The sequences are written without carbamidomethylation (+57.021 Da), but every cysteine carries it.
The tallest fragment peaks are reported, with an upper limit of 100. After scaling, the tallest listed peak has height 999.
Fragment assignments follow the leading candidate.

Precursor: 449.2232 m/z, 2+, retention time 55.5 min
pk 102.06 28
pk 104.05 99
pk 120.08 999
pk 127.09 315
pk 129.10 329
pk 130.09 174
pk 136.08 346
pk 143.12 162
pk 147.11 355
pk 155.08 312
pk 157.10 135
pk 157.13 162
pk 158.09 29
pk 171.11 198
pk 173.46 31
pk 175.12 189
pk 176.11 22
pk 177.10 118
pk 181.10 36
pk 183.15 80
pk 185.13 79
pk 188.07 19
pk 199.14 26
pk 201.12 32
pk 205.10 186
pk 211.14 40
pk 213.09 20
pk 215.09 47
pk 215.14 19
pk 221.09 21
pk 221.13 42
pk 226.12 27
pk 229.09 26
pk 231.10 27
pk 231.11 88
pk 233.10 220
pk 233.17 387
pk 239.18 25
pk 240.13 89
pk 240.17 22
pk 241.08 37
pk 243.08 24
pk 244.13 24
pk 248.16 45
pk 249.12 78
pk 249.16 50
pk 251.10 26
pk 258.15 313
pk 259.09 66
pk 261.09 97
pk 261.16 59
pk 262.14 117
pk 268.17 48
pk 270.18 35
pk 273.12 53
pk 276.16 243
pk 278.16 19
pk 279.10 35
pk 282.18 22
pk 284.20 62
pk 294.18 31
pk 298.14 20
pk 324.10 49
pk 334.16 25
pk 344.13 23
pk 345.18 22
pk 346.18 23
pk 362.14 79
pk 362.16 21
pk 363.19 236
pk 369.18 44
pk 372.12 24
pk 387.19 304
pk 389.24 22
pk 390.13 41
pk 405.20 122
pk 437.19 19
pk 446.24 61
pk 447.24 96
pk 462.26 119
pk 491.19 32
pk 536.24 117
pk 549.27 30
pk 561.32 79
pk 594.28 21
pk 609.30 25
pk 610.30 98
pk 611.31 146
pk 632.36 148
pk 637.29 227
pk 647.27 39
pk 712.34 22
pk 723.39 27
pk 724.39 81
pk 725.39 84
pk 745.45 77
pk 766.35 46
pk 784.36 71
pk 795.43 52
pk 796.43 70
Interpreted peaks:
* 147.11 = y1
* 276.16 = y2
* 405.20 = y3
* 536.24 = y4
* 637.29 = y5
* 784.36 = y6
* 261.16 = b2
* 129.10 = y1-H2O
* 130.09 = y1-NH3
* 258.15 = y2-H2O
* 387.19 = y3-H2O
* 766.35 = y6-H2O
* 233.17 = a2
* 344.13 = int(TME-H2O)
* 362.14 = int(TME)
* 372.12 = int(MEE-H2O)
* 390.13 = int(MEE)
* 102.06 = immonium E
* 104.05 = immonium M
* 120.08 = immonium F
Proposed sequence: LFTMEEK [confident]
Modifications: none; Theoretical neutral mass: 896.4314 Da; Mass error: +0.5 ppm; From protein: Tetratricopeptide repeat protein (HMPREF0397_1026, D5RCU1); Position in protein: 83-89; Protein's organism: Fusobacterium nucleatum; Neutral mass: 896.432 Da; Residues whose order the peaks leave open: none

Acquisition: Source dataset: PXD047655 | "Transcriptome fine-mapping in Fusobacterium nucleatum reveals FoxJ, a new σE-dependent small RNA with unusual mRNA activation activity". The sample material stems from Fusobacterium nucleatum subsp. nucleatum ATCC 23726. The sample: strain: ATCC 23726; material: cells; genome: NZ_CP028109.1. Proteins were proteolysed with trypsin. The spectra come from Orbitrap Fusion, and fragmentation was by HCD.